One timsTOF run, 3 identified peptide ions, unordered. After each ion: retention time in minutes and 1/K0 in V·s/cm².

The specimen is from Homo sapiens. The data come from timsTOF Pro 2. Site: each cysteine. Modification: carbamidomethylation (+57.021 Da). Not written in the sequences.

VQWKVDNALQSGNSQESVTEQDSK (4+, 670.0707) RT 24.5 min; 1/K0 = 1.044
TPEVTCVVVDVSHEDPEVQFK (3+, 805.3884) RT 35.7 min; 1/K0 = 1.037
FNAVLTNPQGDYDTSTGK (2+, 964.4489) RT 24.8 min; 1/K0 = 1.246